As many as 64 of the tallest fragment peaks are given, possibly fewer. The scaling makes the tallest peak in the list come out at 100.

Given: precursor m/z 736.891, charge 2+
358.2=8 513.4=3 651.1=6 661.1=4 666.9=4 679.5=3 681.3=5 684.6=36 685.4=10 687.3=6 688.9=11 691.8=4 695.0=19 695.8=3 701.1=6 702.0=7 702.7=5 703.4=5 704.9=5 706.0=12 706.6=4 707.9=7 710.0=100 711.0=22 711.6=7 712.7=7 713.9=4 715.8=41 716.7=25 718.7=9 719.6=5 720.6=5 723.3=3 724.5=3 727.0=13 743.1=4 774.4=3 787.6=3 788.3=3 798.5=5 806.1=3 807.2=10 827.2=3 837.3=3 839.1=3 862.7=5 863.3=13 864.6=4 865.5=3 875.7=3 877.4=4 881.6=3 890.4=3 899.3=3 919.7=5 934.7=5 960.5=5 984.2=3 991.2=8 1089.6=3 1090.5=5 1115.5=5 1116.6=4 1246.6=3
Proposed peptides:
1) [+57.0215]-LGGVEFNIDLPNK, unlikely
Observed mass: 1471.767 Da
Fragment assignments: [(358.2, "y3+"), (513.4, "b5+"), (681.3, "y6-H2O+"), (774.4, "b7+"), (960.5, "y8+"), (1089.6, "y9+"), (1115.5, "b10+"), (1116.6, "b10+ isotope")]

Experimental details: The proteins were cleaved with trypsin. Spectra were acquired by CID fragmentation. Fragment tolerance: 0.5 m/z.